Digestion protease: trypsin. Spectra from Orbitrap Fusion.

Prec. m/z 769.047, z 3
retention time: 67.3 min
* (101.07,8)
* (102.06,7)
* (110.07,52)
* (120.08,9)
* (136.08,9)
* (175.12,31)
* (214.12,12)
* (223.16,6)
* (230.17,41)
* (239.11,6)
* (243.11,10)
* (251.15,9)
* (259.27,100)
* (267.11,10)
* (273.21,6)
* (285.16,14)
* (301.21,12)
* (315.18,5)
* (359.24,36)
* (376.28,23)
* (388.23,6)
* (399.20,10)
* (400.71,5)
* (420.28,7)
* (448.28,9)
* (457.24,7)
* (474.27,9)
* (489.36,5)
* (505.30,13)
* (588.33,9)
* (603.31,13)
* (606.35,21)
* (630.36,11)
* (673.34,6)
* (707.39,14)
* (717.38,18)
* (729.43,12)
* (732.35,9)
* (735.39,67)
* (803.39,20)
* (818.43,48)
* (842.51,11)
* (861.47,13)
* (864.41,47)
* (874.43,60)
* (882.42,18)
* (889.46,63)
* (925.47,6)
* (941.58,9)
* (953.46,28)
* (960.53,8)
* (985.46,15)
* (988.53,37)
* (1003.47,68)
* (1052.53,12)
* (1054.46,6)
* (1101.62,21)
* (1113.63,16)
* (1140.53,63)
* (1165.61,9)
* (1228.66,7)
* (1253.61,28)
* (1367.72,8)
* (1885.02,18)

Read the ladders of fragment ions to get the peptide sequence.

The 3+ precursor at m/z 769.047 corresponds to a neutral mass of 2304.119 Da.

y series, C-terminal end first, starting from the mass of water plus a proton (19.018):
y1 175.12: +156.10 = R
y3 359.24: +184.12 = perhaps A + L/I (order unknown)
y4 474.27: +115.03 = D
y5 603.31: +129.04 = E
y6 732.35: +129.04 = E
y7 803.39: +71.04 = A
y8 874.43: +71.04 = A
y9 1003.47: +129.04 = E
y10 1140.53: +137.06 = H
y11 1253.61: +113.08 = L/I
Step from the last y ion to MH+: 1051.52 = unidentified residues

Reading the b ions from the N-terminus, with a proton (1.007) as the start:
b1 301.21: +300.20 = A with the terminal +229.16
b2 448.28: +147.07 = F
b3 505.30: +57.02 = G
b4 606.35: +101.05 = T
b5 735.39: +129.04 = E
b6 882.42: +147.03 = M(+15.99)
b7 953.46: +71.04 = A
b8 1052.53: +99.07 = V
b9 1165.61: +113.08 = L/I

Together the steps give [+229.1629]-AFGTEM[+15.9949]AVLHEAAEED<gap 184.12>R, with each open stretch written as its mass. L stands for leucine or isoleucine, which have the same mass.

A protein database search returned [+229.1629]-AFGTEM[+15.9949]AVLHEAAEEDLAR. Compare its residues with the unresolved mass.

184.12 = LA (calculated 184.121)
Total: 2304.126 Da calculated, 2304.119 Da from the precursor.

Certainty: very strong, 99%
Annotated peaks: 102.06 [imm. E], 110.07 [imm. H], 120.08 [imm. F], 175.12 [y1], 223.16 [LH-CO internal], 230.17 [intact tag], 239.11 [HE-CO internal], 251.15 [LH internal], 267.11 [HE internal], 273.21 [a1], 301.21 [b1], 359.24 [y3], 420.28 [a2], 448.28 [b2], 457.24 [y4-NH3], 474.27 [y4], 505.30 [b3], 588.33 [b4-H2O], 603.31 [y5], 606.35 [b4], 707.39 [a5], 717.38 [b5-H2O], 732.35 [y6], 735.39 [b5], 803.39 [y7], 818.43 [b6-CH4SO], 864.41 [b6-H2O], 874.43 [y8], 882.42 [b6], 889.46 [b7-CH4SO], 925.47 [a7], 953.46 [b7], 985.46 [y9-H2O], 988.53 [b8-CH4SO], 1003.47 [y9], 1052.53 [b8], 1101.62 [b9-CH4SO], 1140.53 [y10], 1165.61 [b9], 1253.61 [y11], 1367.72 [b11-CH4SO]